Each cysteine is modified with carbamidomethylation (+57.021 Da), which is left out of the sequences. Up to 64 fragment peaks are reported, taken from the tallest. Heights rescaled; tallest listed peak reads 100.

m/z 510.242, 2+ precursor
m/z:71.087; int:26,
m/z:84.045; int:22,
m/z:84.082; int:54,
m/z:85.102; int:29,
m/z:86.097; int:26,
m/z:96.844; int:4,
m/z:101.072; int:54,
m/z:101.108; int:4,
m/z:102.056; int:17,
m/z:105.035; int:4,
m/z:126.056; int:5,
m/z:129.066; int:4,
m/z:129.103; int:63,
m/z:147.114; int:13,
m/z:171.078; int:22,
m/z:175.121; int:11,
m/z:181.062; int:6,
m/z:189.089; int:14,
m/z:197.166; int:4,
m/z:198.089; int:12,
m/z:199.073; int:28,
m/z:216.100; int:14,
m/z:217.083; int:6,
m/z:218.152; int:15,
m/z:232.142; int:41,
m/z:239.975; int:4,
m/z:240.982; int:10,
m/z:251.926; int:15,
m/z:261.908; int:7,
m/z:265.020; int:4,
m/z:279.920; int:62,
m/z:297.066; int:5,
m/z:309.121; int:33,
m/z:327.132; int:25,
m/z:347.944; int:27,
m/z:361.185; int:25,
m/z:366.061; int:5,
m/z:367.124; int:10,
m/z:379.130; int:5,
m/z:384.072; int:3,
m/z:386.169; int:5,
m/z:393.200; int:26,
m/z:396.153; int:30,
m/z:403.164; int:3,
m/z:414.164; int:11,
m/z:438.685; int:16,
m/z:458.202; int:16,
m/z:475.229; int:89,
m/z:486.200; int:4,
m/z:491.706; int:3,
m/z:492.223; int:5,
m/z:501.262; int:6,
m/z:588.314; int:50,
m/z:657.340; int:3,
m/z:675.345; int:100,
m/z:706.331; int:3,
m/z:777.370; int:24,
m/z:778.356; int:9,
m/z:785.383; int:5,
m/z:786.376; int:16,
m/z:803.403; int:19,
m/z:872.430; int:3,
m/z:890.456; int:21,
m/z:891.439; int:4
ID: ESQSLNEGR
ID confidence: 0.99
Molecular formula: C39H66N14O18 | Calculated monoisotopic mass: 1018.4680 Da | Intensity explained: 52% | Bonds covered: 7 of 8 | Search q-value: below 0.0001
Fragment matches: 84.045 is Imm-E-H2O | 86.097 is Imm-L/I | 101.072 is Imm-Q | 102.056 is a1 | 175.121 is y1 | 189.089 is a2 | 198.089 is internal-SQ-H2O | 199.073 is b2-H2O | 216.100 is internal-SQ | 217.083 is b2 | 232.142 is y2 | 327.132 is b3-H2O | 361.185 is y3 | 393.200 is y7-H2O(2+) | 414.164 is b4-H2O | 458.202 is y4-NH3 | 475.229 is y4 | 588.314 is y5 | 657.340 is y6-H2O | 675.345 is y6 | 786.376 is y7-NH3 | 803.403 is y7 | 872.430 is y8-H2O

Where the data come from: Proteins were cut into peptides with trypsin. Tandem mass spectra were obtained on Q Exactive.